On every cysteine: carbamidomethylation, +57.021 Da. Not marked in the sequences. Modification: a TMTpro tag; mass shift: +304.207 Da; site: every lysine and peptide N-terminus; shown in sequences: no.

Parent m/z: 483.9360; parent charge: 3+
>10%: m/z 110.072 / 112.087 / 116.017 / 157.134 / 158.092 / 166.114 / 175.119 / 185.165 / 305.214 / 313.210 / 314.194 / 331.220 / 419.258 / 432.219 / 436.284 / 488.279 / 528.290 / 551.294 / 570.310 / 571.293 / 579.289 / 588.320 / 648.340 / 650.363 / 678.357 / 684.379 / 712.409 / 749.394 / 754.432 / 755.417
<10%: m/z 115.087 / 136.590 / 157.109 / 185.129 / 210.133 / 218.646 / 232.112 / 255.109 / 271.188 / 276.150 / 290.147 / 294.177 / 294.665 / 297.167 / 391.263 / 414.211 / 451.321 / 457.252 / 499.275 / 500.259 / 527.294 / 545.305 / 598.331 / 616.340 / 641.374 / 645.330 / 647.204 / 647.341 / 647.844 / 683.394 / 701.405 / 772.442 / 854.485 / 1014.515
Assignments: y1 = 175.119; b2 = 579.289; b1 = 419.258; y2^2+ = 166.114; y2 = 331.220; y2-17 = 314.194; b4 = 749.394; b3 = 678.357; y7-17 = 755.417; a2 = 551.294; y5-17 = 571.293; y6-17 = 684.379; imm R-17 = 112.087; y2-18 = 313.210; y5-18 = 570.310; y1-17 = 158.092; tag ion = 305.214; a3 = 650.363; y7-18 = 754.432; int(AI-28) = 157.134; y5 = 588.320; y7 = 772.442; y5^2+ = 294.665; int(AI) = 185.129; y4-17 = 500.259; y6-18 = 683.394; int(AADR) = 414.211; y8-17 = 854.485; a1 = 391.263; y1-18 = 157.109; y6 = 701.405; y9-17 = 1014.515; y4-18 = 499.275
Match: NCVAIAADRR (0.99)
Mods: only the fixed ones
Error: +1.3 ppm
Backbone bonds with an ion: 7 of 9
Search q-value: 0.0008
Protein match: Proteasome subunit beta type-3 (PSMB3, P49720)
Stretches of unproven order: A6-D8

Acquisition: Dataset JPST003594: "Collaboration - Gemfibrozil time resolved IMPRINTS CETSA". The sample was obtained from Homo sapiens. The sample: strain: PC3; fraction: 7. The digest was prepared with trypsin. The instrument in this experiment was Q Exactive; ions were fragmented by HCD.